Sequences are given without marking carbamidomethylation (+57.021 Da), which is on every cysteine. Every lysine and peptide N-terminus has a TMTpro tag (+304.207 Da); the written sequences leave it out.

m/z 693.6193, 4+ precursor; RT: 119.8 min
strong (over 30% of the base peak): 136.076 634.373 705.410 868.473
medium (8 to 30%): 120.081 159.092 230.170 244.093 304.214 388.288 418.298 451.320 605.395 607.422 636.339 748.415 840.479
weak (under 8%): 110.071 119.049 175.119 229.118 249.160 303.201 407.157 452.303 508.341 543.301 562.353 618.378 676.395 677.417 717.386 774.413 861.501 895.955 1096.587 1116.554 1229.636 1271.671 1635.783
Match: ITDAYLDQYLWYEADKR
Certainty: 99%
Elemental formula: C116[13C]14H193N25[15N]4O37
Calculated mass: 2770.4463 Da
Share of listed intensity explained: 73%
Source protein: Pre-mRNA-processing-splicing factor 8 (PRPF8, Q6P2Q9)
Taxon: Homo sapiens
Peaks accounted for:
136.08 Imm-Y
159.09 Imm-W
175.12 y1
229.12 LD internal
244.09 DQ internal
304.21 y2(2+)
407.16 DQY internal
418.30 b1
543.30 y6(2+)
607.42 y2
634.37 b3
636.34 y7(2+)
677.42 a4
705.41 b4
748.42 EADK internal
774.41 y9(2+)
840.48 a5
868.47 b5
895.96 y11(2+)
1096.59 b7
1271.67 y7

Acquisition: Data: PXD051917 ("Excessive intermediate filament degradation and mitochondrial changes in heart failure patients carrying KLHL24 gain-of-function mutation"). Sample: Homo sapiens. Digestion was done with trypsin. Spectra were recorded on Orbitrap Exploris 480 using HCD fragmentation.